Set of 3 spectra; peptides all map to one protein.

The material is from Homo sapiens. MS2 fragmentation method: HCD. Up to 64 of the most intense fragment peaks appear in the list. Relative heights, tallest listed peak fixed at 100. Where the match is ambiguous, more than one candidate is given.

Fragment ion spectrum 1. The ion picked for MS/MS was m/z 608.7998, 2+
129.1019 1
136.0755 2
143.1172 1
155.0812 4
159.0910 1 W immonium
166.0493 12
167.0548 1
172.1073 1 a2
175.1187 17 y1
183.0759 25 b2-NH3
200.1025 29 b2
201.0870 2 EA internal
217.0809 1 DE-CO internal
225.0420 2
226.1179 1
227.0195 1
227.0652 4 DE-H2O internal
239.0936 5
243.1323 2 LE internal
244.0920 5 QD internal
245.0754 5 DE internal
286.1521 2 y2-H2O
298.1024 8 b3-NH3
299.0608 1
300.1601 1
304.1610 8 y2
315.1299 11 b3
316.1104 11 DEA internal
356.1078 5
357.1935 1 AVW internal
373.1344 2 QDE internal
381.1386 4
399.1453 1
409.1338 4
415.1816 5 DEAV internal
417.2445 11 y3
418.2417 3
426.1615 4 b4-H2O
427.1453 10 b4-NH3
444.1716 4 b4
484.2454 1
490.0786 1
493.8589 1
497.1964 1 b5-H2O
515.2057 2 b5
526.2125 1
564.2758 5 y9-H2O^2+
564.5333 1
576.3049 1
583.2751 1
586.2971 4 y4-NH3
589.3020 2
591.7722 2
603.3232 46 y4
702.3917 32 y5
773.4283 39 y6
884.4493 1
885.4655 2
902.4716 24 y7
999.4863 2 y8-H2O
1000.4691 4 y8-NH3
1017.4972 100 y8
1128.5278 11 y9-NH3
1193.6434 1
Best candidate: AQDEAVWLER, probability 0.99

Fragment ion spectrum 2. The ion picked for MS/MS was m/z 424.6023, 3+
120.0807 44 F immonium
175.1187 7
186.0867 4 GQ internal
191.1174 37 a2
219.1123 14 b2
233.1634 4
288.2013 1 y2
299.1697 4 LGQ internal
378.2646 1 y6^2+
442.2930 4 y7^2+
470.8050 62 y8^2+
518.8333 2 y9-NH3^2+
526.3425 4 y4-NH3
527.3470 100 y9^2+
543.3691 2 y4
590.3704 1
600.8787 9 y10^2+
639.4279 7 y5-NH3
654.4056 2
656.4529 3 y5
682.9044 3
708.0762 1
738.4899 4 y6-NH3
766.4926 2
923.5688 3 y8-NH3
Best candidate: AFLGQVLVRRL, probability 0.99

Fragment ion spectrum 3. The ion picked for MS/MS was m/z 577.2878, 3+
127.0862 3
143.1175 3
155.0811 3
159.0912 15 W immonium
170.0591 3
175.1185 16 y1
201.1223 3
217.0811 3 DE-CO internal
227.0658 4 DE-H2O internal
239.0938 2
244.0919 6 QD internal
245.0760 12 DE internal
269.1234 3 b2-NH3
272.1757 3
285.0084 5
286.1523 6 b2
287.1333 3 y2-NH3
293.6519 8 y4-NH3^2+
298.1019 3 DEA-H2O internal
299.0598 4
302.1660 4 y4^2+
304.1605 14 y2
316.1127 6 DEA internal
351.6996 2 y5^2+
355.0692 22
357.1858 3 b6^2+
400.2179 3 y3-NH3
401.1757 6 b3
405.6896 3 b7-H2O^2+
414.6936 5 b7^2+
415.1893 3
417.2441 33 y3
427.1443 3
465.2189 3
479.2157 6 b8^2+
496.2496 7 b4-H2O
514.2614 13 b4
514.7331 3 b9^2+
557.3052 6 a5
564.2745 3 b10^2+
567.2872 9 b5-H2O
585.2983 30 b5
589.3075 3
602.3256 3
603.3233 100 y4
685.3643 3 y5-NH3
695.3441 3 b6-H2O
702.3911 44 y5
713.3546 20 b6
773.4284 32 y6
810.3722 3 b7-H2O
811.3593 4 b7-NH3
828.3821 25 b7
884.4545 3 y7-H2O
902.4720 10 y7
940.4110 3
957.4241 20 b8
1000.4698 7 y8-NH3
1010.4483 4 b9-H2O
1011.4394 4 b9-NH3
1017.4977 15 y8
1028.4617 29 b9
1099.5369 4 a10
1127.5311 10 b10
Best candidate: Q(deam)RDLAQDEAVWLER, probability 0.99

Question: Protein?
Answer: DNA-3-methyladenine glycosylase (MPG, P29372).

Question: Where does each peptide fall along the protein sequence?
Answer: AFLGQVLVRRL (101-111), QRDLAQDEAVWLER (233-246), AQDEAVWLER (237-246).

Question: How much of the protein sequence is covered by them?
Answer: They cover 8% of the protein, 25 of its 298 residues.